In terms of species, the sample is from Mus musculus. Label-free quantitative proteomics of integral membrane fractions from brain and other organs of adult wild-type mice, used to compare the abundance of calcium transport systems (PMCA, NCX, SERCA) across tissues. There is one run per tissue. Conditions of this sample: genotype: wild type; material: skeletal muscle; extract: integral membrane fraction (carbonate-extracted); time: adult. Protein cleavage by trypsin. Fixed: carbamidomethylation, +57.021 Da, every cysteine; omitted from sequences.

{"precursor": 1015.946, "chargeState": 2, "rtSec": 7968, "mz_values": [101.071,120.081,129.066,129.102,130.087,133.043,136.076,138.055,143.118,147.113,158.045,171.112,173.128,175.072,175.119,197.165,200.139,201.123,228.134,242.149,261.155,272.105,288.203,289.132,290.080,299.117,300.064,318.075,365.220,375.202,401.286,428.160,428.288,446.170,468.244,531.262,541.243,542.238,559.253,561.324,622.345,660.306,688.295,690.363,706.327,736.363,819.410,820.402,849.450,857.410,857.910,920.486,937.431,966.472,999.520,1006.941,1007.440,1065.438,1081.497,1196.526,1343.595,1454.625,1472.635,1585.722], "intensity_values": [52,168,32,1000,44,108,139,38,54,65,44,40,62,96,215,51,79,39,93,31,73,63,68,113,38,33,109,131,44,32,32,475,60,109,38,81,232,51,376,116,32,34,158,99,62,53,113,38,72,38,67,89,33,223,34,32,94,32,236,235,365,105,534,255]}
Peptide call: [+27.9949]-ECKIEFDDFEECLLR 90%
Formula: C87H131N21O31S2
Calculated monoisotopic mass: 2029.8761 Da
Intensity explained: 62%
Backbone bonds with an ion: 14 of 14
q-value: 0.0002
Protein match: NADH dehydrogenase [ubiquinone] iron-sulfur protein 5 (Ndufs5, Q99LY9)
Protein positions: 55-69
Observed mass: 2029.877 Da
Residues the ladder does not order: none
Fragment matches:
120.08 → Imm-F
133.04 → Imm-C(cam)
158.05 → b1+
175.12 → y1+
288.20 → y2+
289.13 → internal-CK
290.08 → a2+
300.06 → b2-H2O+
318.08 → b2+
401.29 → y3+
428.16 → b3-H2O+
446.17 → b3+
531.26 → a4+
559.25 → b4+
561.32 → y4+
660.31 → a5+
688.30 → b5+
690.36 → y5+
819.41 → y6+
857.41 → y13++
857.91 → y13++ 13C
937.43 → y14++
966.47 → y7+
1006.94 → precursor-H2O++
1007.44 → precursor-NH3++
1081.50 → y8+
1196.53 → y9+
1343.60 → y10+
1454.63 → y11-H2O+
1472.64 → y11+
1585.72 → y12+